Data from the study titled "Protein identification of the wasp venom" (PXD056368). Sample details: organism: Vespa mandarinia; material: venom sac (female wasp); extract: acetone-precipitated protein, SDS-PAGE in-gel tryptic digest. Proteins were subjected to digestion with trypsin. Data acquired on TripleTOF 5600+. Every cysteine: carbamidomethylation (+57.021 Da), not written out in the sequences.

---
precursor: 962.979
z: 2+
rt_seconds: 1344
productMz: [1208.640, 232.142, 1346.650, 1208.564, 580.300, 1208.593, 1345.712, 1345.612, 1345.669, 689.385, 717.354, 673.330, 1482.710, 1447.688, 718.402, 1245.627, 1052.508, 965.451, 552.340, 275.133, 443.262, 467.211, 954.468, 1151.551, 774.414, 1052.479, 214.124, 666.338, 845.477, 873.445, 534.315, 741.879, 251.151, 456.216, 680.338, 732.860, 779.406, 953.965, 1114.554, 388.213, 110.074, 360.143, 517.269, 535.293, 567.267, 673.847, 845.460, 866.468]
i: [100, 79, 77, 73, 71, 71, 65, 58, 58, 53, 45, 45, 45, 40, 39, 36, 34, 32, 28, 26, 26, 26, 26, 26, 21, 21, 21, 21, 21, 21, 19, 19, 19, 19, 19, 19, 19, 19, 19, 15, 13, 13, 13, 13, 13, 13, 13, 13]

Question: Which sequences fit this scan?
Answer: LSELHHGVSGEVYAVDGR, high

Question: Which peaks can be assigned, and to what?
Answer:
* 232.14 = y2
* 517.27 = y5
* 680.34 = y6
* 779.41 = y7
* 965.45 = y9
* 1052.51 = y10
* 1151.55 = y11
* 1208.59 = y12
* 1345.67 = y13
* 673.33 = y13 2+
* 1482.71 = y14
* 580.30 = b5
* 717.35 = b6
* 873.45 = b8
* 1245.63 = b12
* 732.86 = y14-H2O 2+
* 845.46 = a8
* 953.97 = prec-H2O 2+
* 954.47 = prec-NH3 2+
* 251.15 = int LH
* 388.21 = int LHH
* 110.07 = imm(H)

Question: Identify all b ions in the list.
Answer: b5, b6, b8 and b12.

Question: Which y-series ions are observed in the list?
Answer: y2, y5, y6, y7, y9, y10, y11, y12, y13 and y14.

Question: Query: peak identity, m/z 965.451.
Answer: The ion observed at m/z 965.451 is y9. It represents the last 9 residues (GEVYAVDGR), charge 1+.

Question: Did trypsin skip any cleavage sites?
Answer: The peptide contains none.